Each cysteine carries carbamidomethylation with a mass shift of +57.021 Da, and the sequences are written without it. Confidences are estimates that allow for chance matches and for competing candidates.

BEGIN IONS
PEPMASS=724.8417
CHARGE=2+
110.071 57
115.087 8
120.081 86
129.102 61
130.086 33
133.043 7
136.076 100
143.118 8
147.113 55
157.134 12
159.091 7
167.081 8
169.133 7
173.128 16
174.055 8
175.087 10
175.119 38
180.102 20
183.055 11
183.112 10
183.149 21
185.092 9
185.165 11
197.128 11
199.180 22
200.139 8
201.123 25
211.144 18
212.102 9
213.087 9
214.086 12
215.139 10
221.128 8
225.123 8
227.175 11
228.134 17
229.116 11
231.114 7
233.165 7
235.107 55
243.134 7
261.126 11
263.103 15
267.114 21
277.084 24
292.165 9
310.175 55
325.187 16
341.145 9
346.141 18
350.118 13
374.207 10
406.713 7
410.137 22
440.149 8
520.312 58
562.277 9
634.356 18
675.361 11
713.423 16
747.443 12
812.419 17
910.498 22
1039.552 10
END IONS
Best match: DFM[+15.9949]EYLNPIYK
Certainty: confident
Modified residues: oxidation on M3
Monoisotopic mass: 1447.6694 Da
Measured neutral mass: 1447.669 Da
Stretches of unproven order: D1-F2, P8-I9
Fragment matches:
* 147.113 = y(1)
* 310.175 = y(2)
* 520.312 = y(4)
* 634.356 = y(5)
* 747.443 = y(6)
* 910.498 = y(7)
* 1039.552 = y(8)
* 263.103 = b(2)
* 410.137 = b(3)
* 129.102 = y(1)-H2O
* 130.086 = y(1)-NH3
* 292.165 = y(2)-H2O
* 346.141 = b(3)-CH4SO
* 235.107 = a(2)
* 183.149 = PI-CO internal
* 200.139 = LN-CO internal
* 211.144 = PI internal
* 212.102 = NP internal
* 228.134 = LN internal
* 277.084 = M[+15.9949]E internal
* 325.187 = LNP internal
* 374.207 = PIY internal
* 440.149 = M[+15.9949]EY internal
* 120.081 = imm F
* 136.076 = imm Y

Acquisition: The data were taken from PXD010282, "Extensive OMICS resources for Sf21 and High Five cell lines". The study's record names Spodoptera frugiperda and Trichoplusia ni. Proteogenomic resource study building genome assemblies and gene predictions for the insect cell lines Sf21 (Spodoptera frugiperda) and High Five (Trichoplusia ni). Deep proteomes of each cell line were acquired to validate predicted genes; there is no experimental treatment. The sample: strain: Sf21; material: cells; extract: tryptic peptides, high pH reversed-phase prefractionated; method: MaxQuant Andromeda peak list, HCD FTMS. Digestion of the proteins employed trypsin. Note that fragments of known charge are reported as if singly charged.